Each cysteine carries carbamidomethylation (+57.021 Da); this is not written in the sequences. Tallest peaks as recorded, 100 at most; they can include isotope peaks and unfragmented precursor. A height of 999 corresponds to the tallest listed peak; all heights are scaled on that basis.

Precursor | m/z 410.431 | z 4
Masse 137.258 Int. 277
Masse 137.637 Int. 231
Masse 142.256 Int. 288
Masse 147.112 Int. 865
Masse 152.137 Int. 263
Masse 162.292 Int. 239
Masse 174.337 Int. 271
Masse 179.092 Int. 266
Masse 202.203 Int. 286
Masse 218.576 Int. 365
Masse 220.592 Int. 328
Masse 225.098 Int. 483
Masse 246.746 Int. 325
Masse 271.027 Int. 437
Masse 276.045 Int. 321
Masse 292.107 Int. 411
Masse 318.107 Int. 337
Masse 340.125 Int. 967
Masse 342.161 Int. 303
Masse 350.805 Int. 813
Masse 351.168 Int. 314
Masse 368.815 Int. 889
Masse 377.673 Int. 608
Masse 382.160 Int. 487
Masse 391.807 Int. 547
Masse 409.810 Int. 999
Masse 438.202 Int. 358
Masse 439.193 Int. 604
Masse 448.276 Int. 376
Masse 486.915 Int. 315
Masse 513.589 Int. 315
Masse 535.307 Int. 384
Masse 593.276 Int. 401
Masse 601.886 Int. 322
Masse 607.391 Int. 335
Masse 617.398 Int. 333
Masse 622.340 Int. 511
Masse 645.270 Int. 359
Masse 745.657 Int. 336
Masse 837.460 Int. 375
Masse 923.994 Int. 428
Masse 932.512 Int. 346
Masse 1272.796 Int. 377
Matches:
1) HSDVHS[Phospho]HHSSSTLK (prob. 95%)
Modifications: phosphorylation on S6
Calculated monoisotopic mass: 1637.6947 Da
Order taken from the database: H1-S2, H5-H8, S11-L13
Peak labels: 147.112 [y1 +K]; 448.276 [y4 +STL]; 535.307 [y5 +S]; 622.340 [y6 +S]; 225.098 [b2 +HS]; 340.125 [b3 +D]; 439.193 [b4 +V]; 645.270 [b6-H3PO4]

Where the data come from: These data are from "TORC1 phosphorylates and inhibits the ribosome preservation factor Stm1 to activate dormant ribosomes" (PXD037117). The study covers Saccharomyces cerevisiae and Homo sapiens. Mass spectrometer: Orbitrap Fusion Lumos.